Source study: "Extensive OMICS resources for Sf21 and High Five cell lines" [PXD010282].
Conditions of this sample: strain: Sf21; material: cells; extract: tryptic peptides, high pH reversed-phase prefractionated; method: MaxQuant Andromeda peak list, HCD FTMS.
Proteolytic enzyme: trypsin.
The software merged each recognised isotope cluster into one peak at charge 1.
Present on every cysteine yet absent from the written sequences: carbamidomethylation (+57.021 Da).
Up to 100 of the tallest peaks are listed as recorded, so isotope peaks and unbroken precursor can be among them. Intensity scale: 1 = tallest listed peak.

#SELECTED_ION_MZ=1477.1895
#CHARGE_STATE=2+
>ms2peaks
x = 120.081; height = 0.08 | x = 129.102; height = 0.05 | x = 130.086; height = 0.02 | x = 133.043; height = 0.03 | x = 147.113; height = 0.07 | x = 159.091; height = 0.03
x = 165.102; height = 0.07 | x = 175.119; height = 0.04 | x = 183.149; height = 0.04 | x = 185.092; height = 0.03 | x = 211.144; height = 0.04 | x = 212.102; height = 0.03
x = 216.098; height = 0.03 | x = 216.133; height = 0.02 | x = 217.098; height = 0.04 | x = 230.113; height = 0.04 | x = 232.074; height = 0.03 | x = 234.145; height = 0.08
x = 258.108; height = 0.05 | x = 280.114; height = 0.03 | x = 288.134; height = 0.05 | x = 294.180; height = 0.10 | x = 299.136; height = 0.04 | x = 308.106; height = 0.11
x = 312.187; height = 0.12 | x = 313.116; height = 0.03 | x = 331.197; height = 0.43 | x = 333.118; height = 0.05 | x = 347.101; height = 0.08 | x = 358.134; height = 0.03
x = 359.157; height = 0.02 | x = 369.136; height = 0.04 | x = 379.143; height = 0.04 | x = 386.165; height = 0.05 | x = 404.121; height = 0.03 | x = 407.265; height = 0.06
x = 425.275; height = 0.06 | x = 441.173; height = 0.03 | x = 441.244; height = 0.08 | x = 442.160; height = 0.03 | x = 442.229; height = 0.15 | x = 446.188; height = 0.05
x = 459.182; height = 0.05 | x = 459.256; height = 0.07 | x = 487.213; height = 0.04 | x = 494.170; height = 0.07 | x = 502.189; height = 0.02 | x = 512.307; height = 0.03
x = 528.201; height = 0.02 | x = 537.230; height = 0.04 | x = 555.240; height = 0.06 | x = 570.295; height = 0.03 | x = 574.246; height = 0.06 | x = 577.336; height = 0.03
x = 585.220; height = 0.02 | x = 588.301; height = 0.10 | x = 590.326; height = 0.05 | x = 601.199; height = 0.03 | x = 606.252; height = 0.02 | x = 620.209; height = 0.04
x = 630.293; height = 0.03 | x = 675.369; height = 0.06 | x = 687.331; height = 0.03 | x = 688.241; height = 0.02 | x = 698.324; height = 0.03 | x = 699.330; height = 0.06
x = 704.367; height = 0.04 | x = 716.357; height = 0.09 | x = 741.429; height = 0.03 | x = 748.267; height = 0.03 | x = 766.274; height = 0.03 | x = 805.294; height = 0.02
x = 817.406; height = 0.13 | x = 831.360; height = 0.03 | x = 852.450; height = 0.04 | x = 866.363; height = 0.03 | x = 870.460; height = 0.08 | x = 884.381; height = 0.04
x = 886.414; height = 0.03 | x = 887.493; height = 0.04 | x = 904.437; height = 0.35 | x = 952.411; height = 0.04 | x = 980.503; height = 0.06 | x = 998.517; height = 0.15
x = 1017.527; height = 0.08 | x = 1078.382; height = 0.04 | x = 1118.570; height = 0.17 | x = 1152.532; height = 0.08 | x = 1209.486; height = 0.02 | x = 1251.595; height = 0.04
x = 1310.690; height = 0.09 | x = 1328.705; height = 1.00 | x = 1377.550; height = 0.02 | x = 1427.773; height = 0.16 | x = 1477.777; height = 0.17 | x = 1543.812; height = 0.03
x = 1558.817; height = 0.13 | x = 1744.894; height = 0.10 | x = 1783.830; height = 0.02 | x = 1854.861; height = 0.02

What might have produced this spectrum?
  FCADGSQGGDTLWMVPITISTQEQPSK (0.99)

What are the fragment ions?
120.081 (imm. F), 129.102 (y1-H2O+), 130.086 (y1-NH3+), 133.043 (imm. C(cam)), 147.113 (y1+), 159.091 (imm. W), 183.149 (internal PI-CO), 185.092 (internal PS), 211.144 (internal PI), 212.102 (internal TQ-H2O), 216.098 (internal SQ), 216.133 (y2-H2O+), 230.113 (internal TQ), 232.074 (internal CA), 234.145 (y2+), 258.108 (internal QE), 280.114 (a2+), 308.106 (b2+), 331.197 (y3+), 347.101 (internal CAD), 358.134 (internal QGGD), 359.157 (internal TQE), 379.143 (b3+), 386.165 (internal QEQ), 404.121 (internal CADG), 425.275 (internal PITI), 441.244 (y4-H2O+), 442.229 (y4-NH3+), 446.188 (internal STQE), 459.256 (y4+), 487.213 (internal TQEQ), 494.170 (b4+), 512.307 (internal PITIS), 588.301 (y5+), 620.209 (b6-H2O+), 699.330 (y6-NH3+), 716.357 (y6+), 748.267 (b7-H2O+), 805.294 (b8-H2O+), 817.406 (y7+), 904.437 (y8+), 1017.527 (y9+), 1078.382 (b11-H2O+), 1118.570 (y10+), 1209.486 (b12+), 1310.690 (y12-H2O+), 1328.705 (y12+), 1377.550 (b13-H2O+), 1427.773 (y13+), 1558.817 (y14+), 1744.894 (y15+)

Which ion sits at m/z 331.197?
m/z 331.197 is identified as y3+, representing the last 3 residues (PSK), charge 1+.

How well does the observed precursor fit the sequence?
The error is +0.4 ppm, given a calculated m/z of 1477.1890.

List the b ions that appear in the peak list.
b2, b3, b4 and b12.

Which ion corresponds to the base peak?
Assignment for m/z 1328.705: y12+, i.e. the last 12 residues (PITISTQEQPSK), charge 1+.